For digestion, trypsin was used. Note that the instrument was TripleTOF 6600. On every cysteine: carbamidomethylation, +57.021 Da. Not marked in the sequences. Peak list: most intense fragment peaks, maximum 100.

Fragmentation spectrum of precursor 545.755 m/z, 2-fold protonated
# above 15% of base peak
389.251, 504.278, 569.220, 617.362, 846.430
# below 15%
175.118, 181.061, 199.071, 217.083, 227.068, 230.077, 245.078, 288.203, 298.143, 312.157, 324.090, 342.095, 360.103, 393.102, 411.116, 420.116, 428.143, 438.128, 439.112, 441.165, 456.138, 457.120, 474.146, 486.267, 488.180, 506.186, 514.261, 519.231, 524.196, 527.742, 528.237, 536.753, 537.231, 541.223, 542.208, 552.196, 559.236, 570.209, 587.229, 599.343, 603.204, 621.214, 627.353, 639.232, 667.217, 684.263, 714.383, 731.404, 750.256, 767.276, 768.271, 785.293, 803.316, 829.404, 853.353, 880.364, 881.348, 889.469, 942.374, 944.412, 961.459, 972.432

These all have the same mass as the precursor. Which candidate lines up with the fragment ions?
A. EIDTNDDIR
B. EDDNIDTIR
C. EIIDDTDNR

The peptide is EDDNIDTIR (B). Matched fragment ions of the b and y series: 4 for A, 12 for B and 2 for C.

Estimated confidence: 0.99
Ion assignments: y1 at 175.118, y2 at 288.203, y3 at 389.251, y4 at 504.278, y5 at 617.362, y6 at 731.404, y7 at 846.430, y8 at 961.459, b2 at 245.078, b3 at 360.103, b4 at 474.146, b5 at 587.229, y4-H2O at 486.267, y6-NH3 at 714.383, y7-NH3 at 829.404, b2-H2O at 227.068, b3-H2O at 342.095, b4-H2O at 456.138, b4-NH3 at 457.120, b5-H2O at 569.220, b5-NH3 at 570.209, b7-H2O at 785.293, a2 at 217.083, a5 at 559.236, parent-H2O²⁺ at 536.753, internal-DN at 230.077